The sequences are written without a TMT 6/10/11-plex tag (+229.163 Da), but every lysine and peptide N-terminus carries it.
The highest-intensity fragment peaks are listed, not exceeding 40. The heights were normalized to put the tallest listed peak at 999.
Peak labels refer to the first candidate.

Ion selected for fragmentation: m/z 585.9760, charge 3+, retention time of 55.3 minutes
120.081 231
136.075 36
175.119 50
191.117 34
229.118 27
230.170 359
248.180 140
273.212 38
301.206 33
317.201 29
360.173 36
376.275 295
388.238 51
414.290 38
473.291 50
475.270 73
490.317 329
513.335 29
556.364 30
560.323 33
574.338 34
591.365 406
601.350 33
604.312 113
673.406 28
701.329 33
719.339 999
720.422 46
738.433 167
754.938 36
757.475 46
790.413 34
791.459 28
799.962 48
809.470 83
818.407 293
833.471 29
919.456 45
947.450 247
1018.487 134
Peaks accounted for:
120.081 immonium F
229.118 int(VE)
230.170 intact tag
317.201 b1
376.275 y1
388.238 b2
473.291 y2-NH3
475.270 b3
490.317 y2
574.338 y3-NH3
591.365 y3
604.312 b4
701.329 b5-H2O
719.339 b5
720.422 y4-H2O
738.433 y4
790.413 a6
791.459 y5-H2O
809.470 y5
818.407 b6
919.456 a7
947.450 b7
1018.487 b8
Shortlist:
  SASEDVEAFTNK (almost certain, 99%)
Modifications: only the fixed ones
Chemical formula: C70[13C]8H124N16[15N]2O27
Monoisotopic mass: 1754.9092 Da
Mass error: -1.7 ppm
Share of listed intensity explained: 85%
Bonds covered: 11 of 11
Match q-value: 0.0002
From protein: Exosome complex component 10 homolog (Rrp6, Q9VFF3)
Organism: Drosophila melanogaster
Measured neutral mass: 1754.906 Da
Stretches of unproven order: none

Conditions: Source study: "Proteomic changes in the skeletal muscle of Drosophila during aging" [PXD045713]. The sample was obtained from Drosophila melanogaster. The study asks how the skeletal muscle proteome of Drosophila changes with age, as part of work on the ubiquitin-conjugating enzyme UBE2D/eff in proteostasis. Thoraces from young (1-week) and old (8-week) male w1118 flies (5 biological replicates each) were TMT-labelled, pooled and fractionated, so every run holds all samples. The digestion used trypsin. Acquisition: HCD on Orbitrap Fusion.